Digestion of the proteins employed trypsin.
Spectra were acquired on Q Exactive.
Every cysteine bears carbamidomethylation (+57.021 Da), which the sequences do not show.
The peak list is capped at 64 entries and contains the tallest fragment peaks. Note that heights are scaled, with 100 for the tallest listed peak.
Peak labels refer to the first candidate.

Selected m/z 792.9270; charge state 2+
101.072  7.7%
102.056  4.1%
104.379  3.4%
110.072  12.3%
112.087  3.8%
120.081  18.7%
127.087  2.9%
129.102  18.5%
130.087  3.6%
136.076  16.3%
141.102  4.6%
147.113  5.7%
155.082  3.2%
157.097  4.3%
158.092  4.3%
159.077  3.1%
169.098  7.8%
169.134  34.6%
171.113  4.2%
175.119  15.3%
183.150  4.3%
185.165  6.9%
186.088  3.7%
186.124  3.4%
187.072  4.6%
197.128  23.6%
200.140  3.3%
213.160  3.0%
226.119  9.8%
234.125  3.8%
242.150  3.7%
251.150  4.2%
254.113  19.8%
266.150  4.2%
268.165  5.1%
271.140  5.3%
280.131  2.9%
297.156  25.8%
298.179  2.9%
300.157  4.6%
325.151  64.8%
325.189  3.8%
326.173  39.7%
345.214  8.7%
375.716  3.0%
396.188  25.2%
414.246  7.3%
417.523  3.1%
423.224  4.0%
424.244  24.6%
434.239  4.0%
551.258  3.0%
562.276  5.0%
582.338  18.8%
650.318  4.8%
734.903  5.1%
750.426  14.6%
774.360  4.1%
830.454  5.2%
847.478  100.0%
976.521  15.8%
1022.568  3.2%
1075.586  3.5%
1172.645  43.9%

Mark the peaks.
y1 +R (175.119); y4 +PAA (414.246); y6 +PA (582.338); y8 +PA (750.426); y8++ (375.716); y9 +P (847.478); y9++ (424.244); y10 +E (976.521); y11 +V (1075.586); y12 +P (1172.645); b3 +QAA (271.140); y1-NH3 (158.092); y9-NH3 (830.454); b3-NH3 (254.113); b4-NH3 (325.151); b5-NH3 (396.188); a1 (101.072); int AP-CO (141.102); int AP (169.098); int PV-CO (169.134); int PV (197.128); int PPA (266.150); int APV (268.165); int PVE (326.173); int PVEP (423.224); int PPAPA (434.239); immonium E (102.056); immonium R-NH3 (112.087)

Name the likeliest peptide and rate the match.
1. QAAAAPVEPPAPAPAAR	confident, 99%

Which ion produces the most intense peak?
The signal at m/z 847.478 is annotated y9: the last 9 residues (PPAPAPAAR), charge 1+.

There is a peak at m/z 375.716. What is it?
m/z: 375.716 | Ion: y8++ | Description: the last 8 residues (PAPAPAAR), charge 2+

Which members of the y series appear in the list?
y1, y4, y6, y8, y9, y10, y11 and y12.